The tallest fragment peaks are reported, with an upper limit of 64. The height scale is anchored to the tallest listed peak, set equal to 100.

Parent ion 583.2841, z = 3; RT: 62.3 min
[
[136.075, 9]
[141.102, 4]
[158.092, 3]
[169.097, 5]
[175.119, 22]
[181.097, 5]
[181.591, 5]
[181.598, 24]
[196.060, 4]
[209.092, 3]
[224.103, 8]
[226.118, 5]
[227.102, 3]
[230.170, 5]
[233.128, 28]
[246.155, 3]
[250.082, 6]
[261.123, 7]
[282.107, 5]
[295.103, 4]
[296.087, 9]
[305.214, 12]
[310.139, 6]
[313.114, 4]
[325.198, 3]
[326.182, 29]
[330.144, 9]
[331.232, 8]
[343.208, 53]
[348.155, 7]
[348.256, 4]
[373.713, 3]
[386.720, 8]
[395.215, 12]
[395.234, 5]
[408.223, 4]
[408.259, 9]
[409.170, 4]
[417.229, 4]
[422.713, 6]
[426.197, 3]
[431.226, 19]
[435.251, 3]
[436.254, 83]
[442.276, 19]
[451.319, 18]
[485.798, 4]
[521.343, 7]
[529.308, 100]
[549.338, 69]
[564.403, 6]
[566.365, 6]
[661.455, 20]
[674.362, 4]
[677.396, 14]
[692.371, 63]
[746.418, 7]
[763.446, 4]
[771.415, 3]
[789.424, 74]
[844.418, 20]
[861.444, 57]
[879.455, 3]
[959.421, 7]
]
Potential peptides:
* [TMTpro]-MLQS[Phospho]DPYSVPAR - 99%
PTMs: a TMTpro tag on the N-terminus and phosphorylation on S4 | Theoretical neutral mass: 1746.8337 Da | Mass error: -1.8 ppm | Bonds covered: 10 of 11 | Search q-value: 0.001 | From protein: Vinculin (Vcl, Q64727) | Position in protein: 94-105 | Organism: Mus musculus | Observed mass: 1746.830 Da | Cleavage: one end was not made by the enzyme | Residues whose order the peaks leave open: S4-D5
Explained peaks: 175.119 [y1] | 246.155 [y2] | 343.208 [y3] | 442.276 [y4] | 529.308 [y5] | 692.371 [y6] | 789.424 [y7] | 395.215 [y7++] | 436.254 [b1] | 549.338 [b2] | 677.396 [b3] | 959.421 [b5] | 158.092 [y1-NH3] | 325.198 [y3-H2O] | 326.182 [y3-NH3] | 674.362 [y6-H2O] | 771.415 [y7-H2O] | 746.418 [b4-H3PO4] | 861.444 [b5-H3PO4] | 408.259 [a1] | 521.343 [a2] | 141.102 [int(PA-CO)] | 169.097 [int(PA)] | 233.128 [int(PY-CO)] | 261.123 [int(PY)] | 330.144 [int(PYS-H2O)] | 348.155 [int(PYS)] | 136.075 [Y immonium] | 305.214 [tag ion]

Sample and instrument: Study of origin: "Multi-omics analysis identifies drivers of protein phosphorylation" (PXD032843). The sample derives from Mus musculus. The sample: strain: Collaborative Cross strains (mixed in multiplex); material: heart; treatment: fasted 6 hours; extract: Fe-NTA phosphopeptide enrichment; multiplexed samples: male and female mice of 58 Collaborative Cross strains plus pooled reference. Digest: trypsin. Fragmentation | HCD.